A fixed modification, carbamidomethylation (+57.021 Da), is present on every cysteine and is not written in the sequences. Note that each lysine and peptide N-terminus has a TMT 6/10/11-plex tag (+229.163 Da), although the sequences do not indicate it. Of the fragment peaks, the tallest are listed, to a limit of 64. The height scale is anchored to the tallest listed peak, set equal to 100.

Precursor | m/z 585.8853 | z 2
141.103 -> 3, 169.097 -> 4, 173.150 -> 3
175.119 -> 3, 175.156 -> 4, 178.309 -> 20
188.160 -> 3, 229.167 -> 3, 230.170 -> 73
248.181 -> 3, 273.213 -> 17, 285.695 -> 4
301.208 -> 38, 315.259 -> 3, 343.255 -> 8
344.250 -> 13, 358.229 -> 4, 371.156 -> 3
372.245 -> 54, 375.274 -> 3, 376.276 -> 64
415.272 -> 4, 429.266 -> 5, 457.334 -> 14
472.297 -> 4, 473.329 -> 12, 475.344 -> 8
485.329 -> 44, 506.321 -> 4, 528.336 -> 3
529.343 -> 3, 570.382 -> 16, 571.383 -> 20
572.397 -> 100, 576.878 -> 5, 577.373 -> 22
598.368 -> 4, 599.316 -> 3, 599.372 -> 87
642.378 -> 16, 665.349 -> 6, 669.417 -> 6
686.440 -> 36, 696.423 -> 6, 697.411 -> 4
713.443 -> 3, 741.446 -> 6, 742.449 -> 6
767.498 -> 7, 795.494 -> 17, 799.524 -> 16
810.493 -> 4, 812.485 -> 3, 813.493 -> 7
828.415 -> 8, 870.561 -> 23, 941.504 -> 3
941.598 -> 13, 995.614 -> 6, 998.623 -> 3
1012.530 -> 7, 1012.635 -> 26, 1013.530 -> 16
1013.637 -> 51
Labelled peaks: y1 +K = 376.276, y2 +V = 475.344, y3 +P = 572.397, y4 +N = 686.440, y5 +L = 799.524, y6 +A = 870.561, b1 +A = 301.208, b2 +A = 372.245, b3 +L = 485.329, b4 +N = 599.372, b5 +P = 696.423, b6 +V = 795.494, y4-NH3 = 669.417, a1 = 273.213, a2 = 344.250, a3 = 457.334, a6 = 767.498, prec-H2O++ = 576.878, prec-NH3++ = 577.373, whole tag = 230.170
Peptide: AALNPVK (secure, 99%)
Theoretical neutral mass: 1169.7538 Da
Intensity explained: 66%
Measured neutral mass: 1169.756 Da
Order taken from the database: none

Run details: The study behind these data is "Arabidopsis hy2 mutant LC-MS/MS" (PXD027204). The sample derives from Arabidopsis thaliana. Seedlings lysed in urea/SDS buffer, FASP digestion, TMT6 labelling, offline pre-fractionation on Ultimate 3000, nano-LC-MS/MS on Orbitrap Fusion Lumos with EASY-nLC; Proteome Discoverer 2.1 and Scaffold Q+. The sample: strain: Col-4; material: seedlings; genotype: wild type; medium: half-strength Murashige and Skoog, 1% sucrose, agar; fraction: 5. Proteins were subjected to digestion with trypsin. MS/MS on Orbitrap Fusion Lumos, fragmentation by HCD.